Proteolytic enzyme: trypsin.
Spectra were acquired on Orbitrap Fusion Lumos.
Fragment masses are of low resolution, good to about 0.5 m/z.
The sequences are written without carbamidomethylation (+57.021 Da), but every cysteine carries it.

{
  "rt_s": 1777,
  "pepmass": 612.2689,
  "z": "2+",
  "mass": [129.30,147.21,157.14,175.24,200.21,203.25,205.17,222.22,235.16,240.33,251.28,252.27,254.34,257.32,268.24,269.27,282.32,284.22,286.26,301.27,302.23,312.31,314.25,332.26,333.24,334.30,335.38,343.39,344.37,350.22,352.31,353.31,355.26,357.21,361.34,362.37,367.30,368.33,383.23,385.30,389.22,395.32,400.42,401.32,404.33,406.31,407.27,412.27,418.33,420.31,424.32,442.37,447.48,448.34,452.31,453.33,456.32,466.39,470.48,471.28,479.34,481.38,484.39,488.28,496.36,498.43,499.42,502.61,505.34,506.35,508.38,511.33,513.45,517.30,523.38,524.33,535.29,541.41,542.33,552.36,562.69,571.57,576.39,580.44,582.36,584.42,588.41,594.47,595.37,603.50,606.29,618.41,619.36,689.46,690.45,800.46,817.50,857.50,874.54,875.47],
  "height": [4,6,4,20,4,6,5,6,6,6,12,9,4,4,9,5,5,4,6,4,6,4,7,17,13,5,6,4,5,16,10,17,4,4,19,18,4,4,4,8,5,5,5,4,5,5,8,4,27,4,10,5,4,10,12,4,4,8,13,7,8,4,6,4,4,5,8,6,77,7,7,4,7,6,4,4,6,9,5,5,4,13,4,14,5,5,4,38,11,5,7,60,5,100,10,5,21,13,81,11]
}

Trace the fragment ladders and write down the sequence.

From precursor m/z 612.2689 and charge 2+, the neutral mass comes to 1222.523 Da.

The y series is read from the C-terminus and starts from water plus a proton (19.018):
y1 175.24: +156.22 = R
y? 361.34: +186.10 = maybe W, or A + D, or E + G, or S + V; order not shown
y? 418.33: +56.99 = G
y? 505.34: +87.01 = S
y? 618.41: +113.07 = L/I
y? 689.46: +71.05 = A
y? 817.50: +128.04 = K/Q
y? 874.54: +57.04 = G
Step from the last y ion to MH+: 348.99 = maybe W + Y; order not shown

b ions in order from the N-terminus, measured from a proton (1.007):
b2 203.25: +202.24 = maybe A + M, or D + S, or T + T; order not shown
b3 350.22: +146.97 = maybe F, or M(+15.99)
b4 407.27: +57.05 = G
b5 535.29: +128.02 = K/Q
b6 606.29: +71.00 = A

Together the steps give <202.24><146.97>G(K/Q)ALSG<186.10>R, with each open stretch written as its mass. Mass does not tell L from I, so L stands for either.

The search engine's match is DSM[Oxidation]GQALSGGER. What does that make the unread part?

The gap of 202.24 is DS, calculated 202.059.
The gap of 146.97 is M[Oxidation], calculated 147.035.
The gap of 186.10 is GE, calculated 186.064.
The whole peptide comes to 1222.525 Da, against 1222.523 measured.

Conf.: 99%
Assigned peaks: 689.46 y7, 874.54 y9, 505.34 y5, 618.41 y6, 418.33 y4, 817.50 y8, 175.24 y1, 361.34 y3, 332.26 b3-H2O, 350.22 b3, 857.50 y9-NH3, 875.47 y9 isotope, 690.45 y7 isotope, 407.27 b4, 606.29 b6, 506.35 y5 isotope, 286.26 y2-H2O, 535.29 b5, 517.30 b5-H2O, 203.25 b2, 800.46 y8-NH3, 619.36 y6 isotope, 389.22 b4-H2O, 488.28 y5-NH3